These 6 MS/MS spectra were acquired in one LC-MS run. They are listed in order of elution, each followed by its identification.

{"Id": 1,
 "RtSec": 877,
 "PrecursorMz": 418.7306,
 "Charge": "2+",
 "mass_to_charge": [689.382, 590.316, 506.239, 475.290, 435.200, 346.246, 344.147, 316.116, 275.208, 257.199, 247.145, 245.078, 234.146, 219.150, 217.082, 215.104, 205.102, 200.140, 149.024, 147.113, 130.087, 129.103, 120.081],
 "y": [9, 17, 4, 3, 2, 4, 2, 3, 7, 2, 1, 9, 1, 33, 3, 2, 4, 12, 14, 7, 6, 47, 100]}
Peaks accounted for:
- 147.11: y1 +K
- 275.21: y2 +K
- 346.25: y3 +A
- 475.29: y4 +E
- 590.32: y5 +D
- 689.38: y6 +V
- 247.15: b2 +FV
- 129.10: y1-18
- 130.09: y1-17
- 257.20: y2-18
- 219.15: a2
- 200.14: int AK
- 215.10: int VD
- 217.08: int DE-28
- 245.08: int DE
- 316.12: int DEA
- 344.15: int VDE
- 120.08: Imm-F
What it could be:
1. FVDEAKK: firm
Theoretical neutral mass: 835.4440 Da

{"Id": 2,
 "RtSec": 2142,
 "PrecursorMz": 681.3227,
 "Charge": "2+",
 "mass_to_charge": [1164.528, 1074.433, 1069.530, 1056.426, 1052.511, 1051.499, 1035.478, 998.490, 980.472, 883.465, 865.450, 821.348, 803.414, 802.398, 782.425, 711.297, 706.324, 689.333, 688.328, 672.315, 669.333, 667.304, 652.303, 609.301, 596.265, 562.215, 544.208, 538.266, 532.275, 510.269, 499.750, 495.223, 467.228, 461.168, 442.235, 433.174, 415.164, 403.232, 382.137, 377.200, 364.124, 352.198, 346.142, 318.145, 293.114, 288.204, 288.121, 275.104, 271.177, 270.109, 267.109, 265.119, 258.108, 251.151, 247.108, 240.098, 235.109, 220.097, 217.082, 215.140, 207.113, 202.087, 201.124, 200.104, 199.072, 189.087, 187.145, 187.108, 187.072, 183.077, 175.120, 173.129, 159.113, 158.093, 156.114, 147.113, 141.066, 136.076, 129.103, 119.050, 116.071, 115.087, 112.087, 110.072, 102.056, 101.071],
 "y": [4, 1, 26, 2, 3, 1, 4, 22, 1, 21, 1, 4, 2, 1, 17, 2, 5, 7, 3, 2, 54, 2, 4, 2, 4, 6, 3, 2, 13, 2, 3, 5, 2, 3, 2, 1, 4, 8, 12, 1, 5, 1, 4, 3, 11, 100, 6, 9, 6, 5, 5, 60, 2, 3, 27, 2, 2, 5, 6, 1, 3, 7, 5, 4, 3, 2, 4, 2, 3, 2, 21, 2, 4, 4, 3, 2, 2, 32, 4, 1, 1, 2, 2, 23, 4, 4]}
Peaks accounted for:
- 175.12: y1 +R
- 288.20: y2 +L
- 403.23: y3 +D
- 532.28: y4 +E
- 669.33: y5 +H
- 782.43: y6 +L
- 883.47: y7 +T
- 442.24: y7^2
- 998.49: y8 +D
- 499.75: y8^2
- 1069.53: y9 +A
- 293.11: b2 +EY
- 1074.43: b9
- 158.09: y1-17
- 271.18: y2-17
- 652.30: y5-17
- 865.45: y7-18
- 1052.51: y9-17
- 275.10: b2-18
- 346.14: b3-18
- 461.17: b4-18
- 562.22: b5-18
- 1056.43: b9-18
- 102.06: a1
- 265.12: a2
- 672.32: precursor-18^2
- 187.07: int AD
- 187.15: int TL-28
- 189.09: int DT-28
- 199.07: int DT-18
- 207.11: int YA-28
- 215.14: int TL
- 217.08: int DT
- 235.11: int YA
- 251.15: int LH
- 267.11: int HE
- 270.11: int ADT-18
- 288.12: int ADT
- 352.20: int TLH
- 364.12: int HED-18
- 382.14: int HED
- 467.23: int DTLH
- 495.22: int LHED
- 110.07: Imm-H
- 112.09: Imm-R-17
- 136.08: Imm-Y
What it could be:
1. EYADTLHEDLR: firm
Theoretical neutral mass: 1360.6259 Da | Protein match: Small ribosomal subunit protein uS3 (rpsC, A0A0B7H212) | Residues: 28-38
Another precursor seems to contribute: AQETIDAEEAMR/2 at m/z 682.31, with b2 200.10, y3 377.20, y6 706.32, y7 821.35, y9 1035.48, y10 1164.53

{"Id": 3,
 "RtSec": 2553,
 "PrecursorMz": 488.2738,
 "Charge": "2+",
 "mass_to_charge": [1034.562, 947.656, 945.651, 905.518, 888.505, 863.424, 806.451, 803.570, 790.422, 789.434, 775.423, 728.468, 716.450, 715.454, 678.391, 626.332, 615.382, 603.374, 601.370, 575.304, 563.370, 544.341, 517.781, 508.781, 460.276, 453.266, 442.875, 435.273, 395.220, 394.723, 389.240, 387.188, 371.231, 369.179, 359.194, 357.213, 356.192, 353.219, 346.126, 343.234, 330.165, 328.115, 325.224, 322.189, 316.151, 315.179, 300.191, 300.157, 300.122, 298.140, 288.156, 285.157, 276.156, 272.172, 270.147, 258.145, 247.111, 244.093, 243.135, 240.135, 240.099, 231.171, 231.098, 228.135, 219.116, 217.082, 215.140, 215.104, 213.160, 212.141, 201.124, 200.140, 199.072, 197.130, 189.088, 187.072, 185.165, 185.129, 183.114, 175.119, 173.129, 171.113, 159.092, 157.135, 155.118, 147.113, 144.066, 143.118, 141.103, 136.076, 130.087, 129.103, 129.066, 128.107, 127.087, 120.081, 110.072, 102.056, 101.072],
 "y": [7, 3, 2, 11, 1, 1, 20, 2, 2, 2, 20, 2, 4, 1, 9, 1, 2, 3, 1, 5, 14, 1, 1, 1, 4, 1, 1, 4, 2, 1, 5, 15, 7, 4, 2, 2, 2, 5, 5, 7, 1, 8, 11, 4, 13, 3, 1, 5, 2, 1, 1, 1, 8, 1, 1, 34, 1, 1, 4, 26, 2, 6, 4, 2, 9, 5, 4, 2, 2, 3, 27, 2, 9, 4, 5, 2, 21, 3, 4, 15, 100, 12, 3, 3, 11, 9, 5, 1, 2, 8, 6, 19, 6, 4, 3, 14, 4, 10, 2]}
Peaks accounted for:
- 147.11: y1 +K
- 276.16: y2 +E
- 389.24: y3 +I
- 460.28: y4 +A
- 575.30: y5 +D
- 775.42: y7 +SI
- 888.51: y8 +L
- 201.12: b2 +SL
- 288.16: b3 +S
- 129.10: y1-18
- 130.09: y1-17
- 258.15: y2-18
- 371.23: y3-18
- 183.11: b2-18
- 270.15: b3-18
- 173.13: a2
- 298.14: int SID-18
- 300.16: int IDA
- 316.15: int SID
- 387.19: int SIDA
- 102.06: Imm-E
What it could be:
1. SLSIDAIEK: firm
Theoretical neutral mass: 974.5284 Da
Another precursor seems to contribute: IVDTEVQDKIFR/3 at m/z 488.27, with y1 175.12, b2 213.16, y2 322.19, y3 435.27, y4 563.37, y5 678.39, y6 806.45, y7 905.52, y8 1034.56

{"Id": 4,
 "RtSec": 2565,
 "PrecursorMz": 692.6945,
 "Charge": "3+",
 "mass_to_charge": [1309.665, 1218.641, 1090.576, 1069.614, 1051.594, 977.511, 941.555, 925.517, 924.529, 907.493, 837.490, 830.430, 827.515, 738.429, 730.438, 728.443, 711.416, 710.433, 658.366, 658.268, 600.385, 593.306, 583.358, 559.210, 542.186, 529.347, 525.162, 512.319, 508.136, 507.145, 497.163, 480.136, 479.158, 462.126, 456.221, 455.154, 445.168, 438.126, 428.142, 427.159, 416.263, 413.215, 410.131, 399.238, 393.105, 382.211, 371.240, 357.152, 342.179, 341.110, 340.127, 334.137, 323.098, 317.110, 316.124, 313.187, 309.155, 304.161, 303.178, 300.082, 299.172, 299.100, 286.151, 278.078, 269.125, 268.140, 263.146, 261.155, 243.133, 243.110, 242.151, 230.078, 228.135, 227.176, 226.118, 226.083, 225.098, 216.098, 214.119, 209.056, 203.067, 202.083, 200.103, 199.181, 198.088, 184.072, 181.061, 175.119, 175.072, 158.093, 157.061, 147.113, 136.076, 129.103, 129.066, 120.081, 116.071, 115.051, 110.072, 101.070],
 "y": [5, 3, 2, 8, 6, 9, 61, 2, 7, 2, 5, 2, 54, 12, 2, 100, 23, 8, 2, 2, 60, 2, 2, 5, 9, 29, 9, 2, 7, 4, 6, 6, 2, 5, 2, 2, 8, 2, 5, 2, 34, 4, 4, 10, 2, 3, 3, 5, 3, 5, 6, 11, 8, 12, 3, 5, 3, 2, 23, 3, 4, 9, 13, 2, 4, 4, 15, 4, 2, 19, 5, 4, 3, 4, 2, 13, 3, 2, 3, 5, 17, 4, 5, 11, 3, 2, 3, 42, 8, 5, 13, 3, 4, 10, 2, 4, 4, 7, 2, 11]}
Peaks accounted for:
- 175.12: y1 +R
- 304.16: y2 +E
- 830.43: y7
- 977.51: y8 +F
- 1090.58: y9 +I
- 1218.64: y10 +Q
- 227.18: b2 +IL
- 158.09: y1-17
- 286.15: y2-18
- 199.18: a2
- 101.07: Imm-Q
- 120.08: Imm-F
What it could be:
1. ILEEGTSQQIFTAPKEER: good
Theoretical neutral mass: 2075.0535 Da | Protein match: Amino acid ABC transporter ATP-binding protein (FUT82_03690, A0AAE6IRY5) | Residues: 218-235
Another precursor seems to contribute: SDNQNVQALLQR/2 at m/z 693.36, with b2 203.07, y2 303.18, b3 317.11, y3 416.26, b4 445.17, y4 529.35, b5 559.21, y5 600.39, y6 728.44, y7 827.52, y8 941.56, y9 1069.61

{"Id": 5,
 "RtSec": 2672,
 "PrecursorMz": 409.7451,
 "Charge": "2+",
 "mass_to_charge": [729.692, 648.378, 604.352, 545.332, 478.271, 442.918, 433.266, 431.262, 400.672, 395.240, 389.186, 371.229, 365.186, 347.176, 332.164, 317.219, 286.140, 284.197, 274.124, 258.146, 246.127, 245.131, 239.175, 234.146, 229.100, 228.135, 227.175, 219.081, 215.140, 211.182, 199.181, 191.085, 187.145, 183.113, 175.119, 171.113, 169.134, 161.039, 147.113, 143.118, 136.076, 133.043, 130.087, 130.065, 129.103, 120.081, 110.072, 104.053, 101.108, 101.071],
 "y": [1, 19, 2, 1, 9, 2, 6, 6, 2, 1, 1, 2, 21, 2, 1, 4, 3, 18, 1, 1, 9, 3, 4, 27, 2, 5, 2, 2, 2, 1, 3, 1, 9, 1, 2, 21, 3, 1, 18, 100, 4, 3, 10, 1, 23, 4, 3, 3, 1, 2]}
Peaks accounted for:
- 147.11: y1 +K
- 234.15: y2 +S
- 365.19: y3 +M
- 478.27: y4 +I
- 648.38: y6 +GL
- 171.11: b2 +GL
- 228.14: b3 +G
- 129.10: y1-18
- 130.09: y1-17
- 347.18: y3-18
- 143.12: a2
- 191.09: int MS-28
- 199.18: int LI-28
- 219.08: int MS
- 227.18: int LI
- 245.13: int IM
- 284.20: int LGL
- 332.16: int IMS
- 101.11: Imm-K
- 104.05: Imm-M
What it could be:
1. GLGLIMSK: firm
Theoretical neutral mass: 817.4732 Da | Protein match: ATP-binding protein (FUT82_11435, A0A0B7GW93) | Residues: 105-112

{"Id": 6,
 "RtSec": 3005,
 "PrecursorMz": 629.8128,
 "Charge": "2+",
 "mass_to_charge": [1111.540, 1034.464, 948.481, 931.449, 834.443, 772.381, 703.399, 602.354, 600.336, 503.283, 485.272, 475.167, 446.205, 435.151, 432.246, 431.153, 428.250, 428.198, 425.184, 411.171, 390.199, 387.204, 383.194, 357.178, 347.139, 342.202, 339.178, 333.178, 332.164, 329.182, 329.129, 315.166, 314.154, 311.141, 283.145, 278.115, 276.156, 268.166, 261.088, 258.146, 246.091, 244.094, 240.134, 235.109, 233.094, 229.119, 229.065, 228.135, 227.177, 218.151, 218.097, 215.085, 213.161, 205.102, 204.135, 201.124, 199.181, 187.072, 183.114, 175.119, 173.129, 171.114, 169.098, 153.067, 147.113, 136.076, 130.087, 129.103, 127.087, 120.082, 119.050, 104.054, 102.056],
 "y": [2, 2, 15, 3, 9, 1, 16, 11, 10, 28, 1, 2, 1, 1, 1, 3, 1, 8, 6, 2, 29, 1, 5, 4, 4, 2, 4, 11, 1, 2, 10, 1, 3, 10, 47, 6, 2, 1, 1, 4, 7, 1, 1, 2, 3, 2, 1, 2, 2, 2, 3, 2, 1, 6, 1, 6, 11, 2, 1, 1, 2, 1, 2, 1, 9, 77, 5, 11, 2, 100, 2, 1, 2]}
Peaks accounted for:
- 147.11: y1 +K
- 276.16: y2 +E
- 333.18: y3 +G
- 390.20: y4 +G
- 503.28: y5 +L
- 602.35: y6 +V
- 703.40: y7 +T
- 834.44: y8 +M
- 948.48: y9 +N
- 1111.54: y10 +Y
- 311.14: b2 +FY
- 425.18: b3 +N
- 129.10: y1-18
- 130.09: y1-17
- 258.15: y2-18
- 315.17: y3-18
- 485.27: y5-18
- 931.45: y9-17
- 283.15: a2
- 171.11: int LG
- 173.13: int TV-28
- 183.11: int TV-18
- 187.07: int GE
- 201.12: int TV
- 205.10: int MT-28
- 213.16: int VL
- 215.09: int MT-18
- 218.10: int NM-28
- 228.14: int LGG
- 233.09: int MT
- 244.09: int GGE
- 246.09: int NM
- 278.12: int YN
- 314.15: int MTV-18
- 329.13: int NMT-18
- 332.16: int MTV
- 347.14: int NMT
- 357.18: int LGGE
- 446.21: int NMTV
- 102.06: Imm-E
- 104.05: Imm-M
- 120.08: Imm-F
- 136.08: Imm-Y
What it could be:
1. FYNMTVLGGEK: firm
Theoretical neutral mass: 1257.6064 Da

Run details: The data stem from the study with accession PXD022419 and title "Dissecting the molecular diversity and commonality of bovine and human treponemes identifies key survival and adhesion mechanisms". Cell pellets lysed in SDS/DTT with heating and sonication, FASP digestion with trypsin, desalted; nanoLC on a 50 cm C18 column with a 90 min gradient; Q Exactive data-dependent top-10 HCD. Sample conditions: material: cell pellet. Digestion protease: trypsin. Instrument | Q Exactive.